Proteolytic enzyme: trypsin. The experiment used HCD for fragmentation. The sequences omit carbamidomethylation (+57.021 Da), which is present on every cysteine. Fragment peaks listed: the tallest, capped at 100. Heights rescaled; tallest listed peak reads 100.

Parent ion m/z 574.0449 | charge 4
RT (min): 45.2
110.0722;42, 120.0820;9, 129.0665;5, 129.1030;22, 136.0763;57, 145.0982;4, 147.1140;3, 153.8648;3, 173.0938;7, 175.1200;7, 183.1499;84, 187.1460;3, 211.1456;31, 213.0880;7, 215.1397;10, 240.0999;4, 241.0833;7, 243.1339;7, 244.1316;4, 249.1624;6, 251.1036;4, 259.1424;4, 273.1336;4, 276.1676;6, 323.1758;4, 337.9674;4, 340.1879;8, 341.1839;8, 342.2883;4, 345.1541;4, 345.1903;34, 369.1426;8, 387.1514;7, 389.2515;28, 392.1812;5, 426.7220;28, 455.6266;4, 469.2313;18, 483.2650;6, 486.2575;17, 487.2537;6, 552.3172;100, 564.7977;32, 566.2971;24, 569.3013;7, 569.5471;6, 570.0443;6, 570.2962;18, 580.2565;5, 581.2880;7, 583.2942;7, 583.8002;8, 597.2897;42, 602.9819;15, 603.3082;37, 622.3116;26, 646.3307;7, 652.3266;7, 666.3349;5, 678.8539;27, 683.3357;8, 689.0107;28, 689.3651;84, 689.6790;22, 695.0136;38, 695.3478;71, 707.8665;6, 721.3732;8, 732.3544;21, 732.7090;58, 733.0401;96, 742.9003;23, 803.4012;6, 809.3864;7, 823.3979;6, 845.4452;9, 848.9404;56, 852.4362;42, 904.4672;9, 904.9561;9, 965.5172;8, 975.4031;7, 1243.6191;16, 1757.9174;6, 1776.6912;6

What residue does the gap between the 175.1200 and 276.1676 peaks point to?
Peak-to-peak difference 101.0476; matches threonine (T), residue mass 101.0477.

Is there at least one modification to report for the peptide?
No modification to report.

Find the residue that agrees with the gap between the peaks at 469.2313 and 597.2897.
Between the peaks lies a gap of 128.0584, matching glutamine (Q), for which the residue mass is 128.0586.

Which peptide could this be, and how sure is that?
PLEEQPDKLDYLYHYLTR
Posterior probability: 99%
Could also be: none found

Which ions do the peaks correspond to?
Imm-H at 110.0722; Imm-Y at 136.0763; y1 at 175.1200; a2 at 183.1499; internal LT-CO at 187.1460; b2 at 211.1456; internal PD at 213.0880; internal LT at 215.1397; internal LE at 243.1339; internal DK at 244.1316; y2-NH3 at 259.1424; y2 at 276.1676; b3 at 340.1879; internal PDK at 341.1839; y5^2 at 345.1903; internal EEQ-H2O at 369.1426; internal EEQ at 387.1514; y3 at 389.2515; internal LDY at 392.1812; y6^2 at 426.7220; b4 at 469.2313; y7^2 at 483.2650; y4 at 552.3172; y8^2 at 564.7977; y13^3 at 566.2971; parent-H2O^4 at 569.5471; b5-NH3 at 580.2565; b14^3 at 581.2880; b10^2 at 583.2942; b10^2 isotope at 583.8002; b5 at 597.2897; y9^2 at 622.3116; y10^2 at 678.8539; y16^3 at 695.0136; y16^3 isotope at 695.3478; b12^2 at 721.3732; internal PDKLDY at 732.3544; y17^3 at 732.7090; y17^3 isotope at 733.0401; y11^2 at 742.9003; y13^2 at 848.9404; y6 at 852.4362; y14-NH3^2 at 904.4672; y7 at 965.5172; y9 at 1243.6191

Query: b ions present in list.
b2, b3, b4, b5, b10, b12 and b14.

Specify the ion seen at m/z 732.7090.
Ion: y17^3. m/z: 732.7090. Corresponds to the last 17 residues (LEEQPDKLDYLYHYLTR), charge 3+.

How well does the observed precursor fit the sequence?
Calculated m/z 574.0429 implies an error of +3.4 ppm.